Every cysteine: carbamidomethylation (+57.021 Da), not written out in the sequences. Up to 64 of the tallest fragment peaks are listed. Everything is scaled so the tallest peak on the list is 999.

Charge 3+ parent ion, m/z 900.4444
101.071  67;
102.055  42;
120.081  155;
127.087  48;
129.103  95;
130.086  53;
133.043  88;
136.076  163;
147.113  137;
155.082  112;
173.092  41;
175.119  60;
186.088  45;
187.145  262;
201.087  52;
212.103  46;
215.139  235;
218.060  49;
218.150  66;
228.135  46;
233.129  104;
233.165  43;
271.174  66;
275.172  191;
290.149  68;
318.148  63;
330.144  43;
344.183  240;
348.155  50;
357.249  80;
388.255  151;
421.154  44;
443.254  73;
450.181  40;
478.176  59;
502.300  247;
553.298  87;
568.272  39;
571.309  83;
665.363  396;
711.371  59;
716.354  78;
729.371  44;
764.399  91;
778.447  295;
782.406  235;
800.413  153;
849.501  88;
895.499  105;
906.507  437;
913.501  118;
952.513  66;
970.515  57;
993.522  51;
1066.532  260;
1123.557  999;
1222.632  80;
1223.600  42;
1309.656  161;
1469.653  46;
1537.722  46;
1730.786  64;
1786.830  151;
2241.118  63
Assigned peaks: y1+ +K at 147.113 | y2+ +A at 218.150 | y3+ +G at 275.172 | y4+ +L at 388.255 | y5+ +N at 502.300 | y6+ +Y at 665.363 | y7+ +L at 778.447 | y9+ +GA at 906.507 | y10+ +C at 1066.532 | y11+ +G at 1123.557 | y12+ +V at 1222.632 | y13+ +S at 1309.656 | y17+ at 1786.830 | b2+ +TL at 215.139 | b3+ +E at 344.183 | b4+ +V at 443.254 | b6+ +GA at 571.309 | b9+ +GTA at 800.413 | b10+ +I at 913.501 | b11+ +G at 970.515 | y1-H2O+ at 129.103 | y1-NH3+ at 130.086 | b6-H2O+ at 553.298 | b8-H2O+ at 711.371 | b9-H2O+ at 782.406 | b11-H2O+ at 952.513 | a2+ at 187.145 | GP-CO internal at 127.087 | GP internal at 155.082 | TA internal at 173.092 | GAG internal at 186.088 | GC internal at 218.060 | NL internal at 228.135 | GPY internal at 318.148 | PYC internal at 421.154 | GPYC internal at 478.176 | immonium E at 102.055 | immonium C(cam) at 133.043 | immonium Y at 136.076
Candidate: TLEVGAGTAIGPYCSVGCGALYNLGAK
Confidence in the match: 99%
PTMs: only the fixed ones
Chemical formula: C117H187N31O38S2
Mass error: +0.7 ppm
Share of listed intensity explained: 79%
Backbone bonds with an ion: 19 of 26
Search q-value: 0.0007
Source protein: Voltage-dependent anion-selective channel (25N14.5, Q586M2)
Protein positions: 128-154
Species: Trypanosoma brucei

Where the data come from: The sample was obtained from Trypanosoma brucei. The sample: material: cells; time: bloodstream form. Proteolysis: trypsin. Note that the instrument was Q Exactive. Fragment peaks have been charge-reduced to 1+ wherever their charge could be determined.